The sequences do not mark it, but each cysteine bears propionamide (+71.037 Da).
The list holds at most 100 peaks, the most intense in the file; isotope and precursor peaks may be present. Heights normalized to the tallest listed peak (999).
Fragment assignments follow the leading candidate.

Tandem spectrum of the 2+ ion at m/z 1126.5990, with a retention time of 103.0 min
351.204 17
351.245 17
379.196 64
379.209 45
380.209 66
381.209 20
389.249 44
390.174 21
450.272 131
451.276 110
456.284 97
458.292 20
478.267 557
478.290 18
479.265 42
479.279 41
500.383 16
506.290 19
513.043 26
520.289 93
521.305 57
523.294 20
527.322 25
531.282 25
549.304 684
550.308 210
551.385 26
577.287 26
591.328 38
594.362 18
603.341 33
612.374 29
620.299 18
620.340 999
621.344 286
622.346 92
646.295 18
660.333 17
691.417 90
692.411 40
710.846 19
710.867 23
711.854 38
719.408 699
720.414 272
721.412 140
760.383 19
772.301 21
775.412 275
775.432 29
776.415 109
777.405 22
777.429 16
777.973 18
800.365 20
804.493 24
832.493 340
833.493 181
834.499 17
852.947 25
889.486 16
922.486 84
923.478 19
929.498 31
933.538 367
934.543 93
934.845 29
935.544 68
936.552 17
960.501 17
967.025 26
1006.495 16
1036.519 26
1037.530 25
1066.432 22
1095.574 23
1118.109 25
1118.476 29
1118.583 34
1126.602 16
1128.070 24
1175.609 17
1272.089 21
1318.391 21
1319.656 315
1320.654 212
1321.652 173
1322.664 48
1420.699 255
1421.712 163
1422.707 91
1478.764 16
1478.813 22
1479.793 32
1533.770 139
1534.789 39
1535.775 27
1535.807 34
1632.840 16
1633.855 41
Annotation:
y3 +ITR	389.249
y4 +M	520.289
y5 +A	591.328
y7 +PS	775.412
y8 +F	922.486
y9 +N	1036.519
y11 +PW	1319.656
y11²⁺	660.333
y12 +T	1420.699
y12²⁺	710.846
y13 +I	1533.770
y14 +V	1632.840
b4	379.196
b5 +V	478.267
b6 +A	549.304
b7 +A	620.340
b8 +V	719.408
b9 +I	832.493
b10 +T	933.538
b6-H2O	531.282
a4	351.204
a5	450.272
a6	521.305
a8	691.417
a9	804.493
prec²⁺	1126.602
b6+i	550.308
b7+i	621.344
b7+2i	622.346
b8+i	720.414
b8+2i	721.412
y7+i	776.415
b9+i	833.493
b9+2i	834.499
b10+i	934.543
b10+2i	935.544
b10+3i	936.552
y9+i	1037.530
y11+i	1320.654
y11+2i	1321.652
y11+3i	1322.664
y12+i	1421.712
y12+2i	1422.707
Leading candidate: (-17.03)-QPIGVAAVITPWNFPSAMITR (prob. 99%)
Modified residues: cyclisation to pyroglutamate on the N-terminus
Calculated monoisotopic mass: 2251.1823 Da
Error: +0.5 ppm
Backbone bonds with an ion: 13 of 20
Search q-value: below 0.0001
Source protein: Succinate-semialdehyde dehydrogenase, mitochondrial (ALDH5A1, P51649)

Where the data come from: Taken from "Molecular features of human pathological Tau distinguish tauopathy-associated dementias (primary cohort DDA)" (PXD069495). The sample is from Homo sapiens. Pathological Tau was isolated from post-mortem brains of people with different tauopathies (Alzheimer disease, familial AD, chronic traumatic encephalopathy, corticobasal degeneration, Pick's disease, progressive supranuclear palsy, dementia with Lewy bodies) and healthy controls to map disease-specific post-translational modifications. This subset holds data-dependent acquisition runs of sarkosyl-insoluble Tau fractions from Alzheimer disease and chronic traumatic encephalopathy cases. Sample details: material: cerebral cortex; clinical group: chronic traumatic encephalopathy; extract: sarkosyl-insoluble fraction. Peptides were generated by digestion with trypsin. Acquisition was done on timsTOF Pro.